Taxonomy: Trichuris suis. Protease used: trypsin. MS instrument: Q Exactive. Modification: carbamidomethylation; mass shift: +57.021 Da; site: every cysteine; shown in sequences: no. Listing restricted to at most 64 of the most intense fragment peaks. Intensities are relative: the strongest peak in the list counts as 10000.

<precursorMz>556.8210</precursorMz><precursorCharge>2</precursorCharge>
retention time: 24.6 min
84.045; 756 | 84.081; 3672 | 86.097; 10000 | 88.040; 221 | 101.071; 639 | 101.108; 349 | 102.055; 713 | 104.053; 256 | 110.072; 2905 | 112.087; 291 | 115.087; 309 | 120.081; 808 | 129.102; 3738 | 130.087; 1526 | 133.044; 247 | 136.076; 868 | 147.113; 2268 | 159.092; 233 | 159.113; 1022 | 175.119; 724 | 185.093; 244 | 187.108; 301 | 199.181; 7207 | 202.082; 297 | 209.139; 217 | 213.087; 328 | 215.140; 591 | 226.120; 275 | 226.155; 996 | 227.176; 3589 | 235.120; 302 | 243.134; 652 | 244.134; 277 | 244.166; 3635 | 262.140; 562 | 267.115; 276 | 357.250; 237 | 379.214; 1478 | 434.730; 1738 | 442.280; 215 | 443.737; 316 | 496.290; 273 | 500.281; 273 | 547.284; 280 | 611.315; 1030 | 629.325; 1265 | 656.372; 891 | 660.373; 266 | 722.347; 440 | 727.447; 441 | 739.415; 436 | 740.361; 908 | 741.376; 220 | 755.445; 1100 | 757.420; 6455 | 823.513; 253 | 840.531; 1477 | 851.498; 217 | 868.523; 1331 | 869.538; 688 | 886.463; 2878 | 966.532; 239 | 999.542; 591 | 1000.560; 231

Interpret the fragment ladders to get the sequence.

A neutral mass of 1111.627 Da follows from the precursor at m/z 556.8210 with charge 2+.

y-ion ladder, read starting at the C-terminus, from H2O plus a proton (19.018):
y1 147.113: +128.095 = K
y2 262.140: +115.027 = D
y4 547.284: +285.144 = possibly E + R, or V + W
y5 660.373: +113.089 = L/I
y6 757.420: +97.047 = P
y7 886.463: +129.043 = E
y8 999.542: +113.079 = L/I
Mass difference, last y ion to MH+: 113.09 = L/I

b series | from N-terminus | start H+ (1.007):
b2 227.176: +226.169 = perhaps L/I + L/I
b(n) 851.498: +624.322 = an unresolved gap
b(n) 966.532: +115.034 = D
(MH+ - H2O) less the final b ion: 128.09 = K

Reading, N- to C-terminus: LLEPL{285.144}DK (unresolved stretches are given as masses). Mass does not tell L from I, so L stands for either.

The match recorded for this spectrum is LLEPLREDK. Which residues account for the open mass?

Gap 285.144 -> RE (285.144)
Total: 1111.624 Da calculated, 1111.627 Da from the precursor.

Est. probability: 99%
Peak annotations: 84.045 immonium E-H2O, 84.081 immonium K-NH3, 86.097 immonium L/I, 88.040 immonium D, 101.108 immonium K, 102.055 immonium E, 112.087 immonium R-NH3, 129.102 y1-H2O, 130.087 y1-NH3, 147.113 y1, 199.181 a2, 215.140 int. LE-CO, 227.176 b2, 243.134 int. LE, 262.140 y2, 379.214 y6^2, 434.730 y7-H2O^2, 443.737 y7^2, 496.290 int. EPLR, 500.281 y8^2, 547.284 y4, 611.315 int. PLRED, 660.373 y5, 739.415 y6-H2O, 757.420 y6, 851.498 b7, 886.463 y7, 966.532 b8, 999.542 y8